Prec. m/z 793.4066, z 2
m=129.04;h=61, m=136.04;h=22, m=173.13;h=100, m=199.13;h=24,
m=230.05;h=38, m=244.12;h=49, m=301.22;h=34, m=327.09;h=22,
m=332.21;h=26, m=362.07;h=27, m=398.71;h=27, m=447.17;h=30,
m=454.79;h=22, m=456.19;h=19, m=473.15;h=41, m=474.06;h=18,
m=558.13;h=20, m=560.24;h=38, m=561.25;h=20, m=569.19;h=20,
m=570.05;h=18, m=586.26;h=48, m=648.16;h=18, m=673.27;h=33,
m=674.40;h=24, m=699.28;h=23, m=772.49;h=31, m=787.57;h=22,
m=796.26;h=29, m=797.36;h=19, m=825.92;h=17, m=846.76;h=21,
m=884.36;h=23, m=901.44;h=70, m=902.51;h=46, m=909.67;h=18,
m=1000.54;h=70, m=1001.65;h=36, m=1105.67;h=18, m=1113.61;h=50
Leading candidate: NDDQLVEVLLDNAK 0.99
Elemental formula: C67H112N18O26 | Calculated mass: 1584.7995 Da | Cleavages seen: 9 of 13 | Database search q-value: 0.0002 | Order taken from the database: N1-D2, D3-Q4, N12-K14
Marked peaks:
m=129.04;h=61 [y1-H2O], m=136.04;h=22 [unassigned], m=173.13;h=100 [unassigned], m=199.13;h=24 [unassigned],
m=230.05;h=38 [b2], m=244.12;h=49 [unassigned], m=301.22;h=34 [unassigned], m=327.09;h=22 [b3-H2O],
m=332.21;h=26 [y3], m=362.07;h=27 [unassigned], m=398.71;h=27 [unassigned], m=447.17;h=30 [y4],
m=454.79;h=22 [unassigned], m=456.19;h=19 [b4-NH3], m=473.15;h=41 [b4], m=474.06;h=18 [b4 isotope],
m=558.13;h=20 [a5], m=560.24;h=38 [y5], m=561.25;h=20 [unassigned], m=569.19;h=20 [b5-NH3],
m=570.05;h=18 [unassigned], m=586.26;h=48 [b5], m=648.16;h=18 [unassigned], m=673.27;h=33 [y6],
m=674.40;h=24 [unassigned], m=699.28;h=23 [unassigned], m=772.49;h=31 [y7], m=787.57;h=22 [unassigned],
m=796.26;h=29 [b7-H2O], m=797.36;h=19 [unassigned], m=825.92;h=17 [unassigned], m=846.76;h=21 [unassigned],
m=884.36;h=23 [y8-NH3], m=901.44;h=70 [y8], m=902.51;h=46 [y8 isotope], m=909.67;h=18 [unassigned],
m=1000.54;h=70 [y9], m=1001.65;h=36 [y9 isotope], m=1105.67;h=18 [unassigned], m=1113.61;h=50 [y10]

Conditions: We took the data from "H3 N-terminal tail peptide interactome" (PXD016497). Species: Xenopus laevis. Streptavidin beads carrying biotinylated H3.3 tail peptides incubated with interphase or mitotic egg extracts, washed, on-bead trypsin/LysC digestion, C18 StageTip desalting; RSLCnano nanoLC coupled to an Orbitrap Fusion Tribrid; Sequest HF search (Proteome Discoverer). Recorded for this sample: material: egg extract; extract: biotinylated H3.3 N-terminal tail peptide pull-down, streptavidin beads. The protease used was trypsin. Ions fragmented via HCD. Fragment m/z values are accurate only to about 0.5.